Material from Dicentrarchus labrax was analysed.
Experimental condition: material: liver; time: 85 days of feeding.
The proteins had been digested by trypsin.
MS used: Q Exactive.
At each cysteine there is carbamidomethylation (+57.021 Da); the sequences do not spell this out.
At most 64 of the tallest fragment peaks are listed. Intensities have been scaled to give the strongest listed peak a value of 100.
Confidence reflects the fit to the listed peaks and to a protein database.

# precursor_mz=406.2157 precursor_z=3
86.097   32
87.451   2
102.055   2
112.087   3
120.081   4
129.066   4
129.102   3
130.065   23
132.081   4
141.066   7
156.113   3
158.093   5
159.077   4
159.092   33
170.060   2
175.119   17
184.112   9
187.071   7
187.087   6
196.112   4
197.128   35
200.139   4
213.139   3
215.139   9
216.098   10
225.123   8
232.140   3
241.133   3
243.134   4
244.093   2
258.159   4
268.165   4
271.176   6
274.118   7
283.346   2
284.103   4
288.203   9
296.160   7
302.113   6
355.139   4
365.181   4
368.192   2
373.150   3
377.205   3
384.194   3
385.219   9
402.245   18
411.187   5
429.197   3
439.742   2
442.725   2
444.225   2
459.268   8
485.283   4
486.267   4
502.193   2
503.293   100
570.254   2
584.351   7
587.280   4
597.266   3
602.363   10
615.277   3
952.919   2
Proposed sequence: ELADWVTNLR
Conf.: 99%
Formula: C54H85N15O17; Calculated mass: 1215.6248 Da; Precursor mass error: +0.4 ppm; Share of listed intensity explained: 67%; Bond coverage: 7 of 9; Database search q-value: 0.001
Ion assignments:
  503.293 y4
  159.092 imm. W
  86.097 imm. L/I
  402.245 y3
  175.119 y1
  602.363 y5
  216.098 internal-TN
  288.203 y2
  215.139 a2
  385.219 y3-NH3
  225.123 b2-H2O
  584.351 y5-H2O
  274.118 internal-DW-CO
  187.071 internal-AD
  296.160 b3-H2O
  302.113 internal-DW
  271.176 y2-NH3
  411.187 b4-H2O
  158.093 y1-NH3
  486.267 y4-NH3
  243.134 b2
  587.280 a5
  485.283 y4-H2O
  159.077 internal-AD-CO
  597.266 b5-H2O
  615.277 b5
  112.087 imm. R-NH3
  429.197 b4
  373.150 internal-ADW
  102.055 a1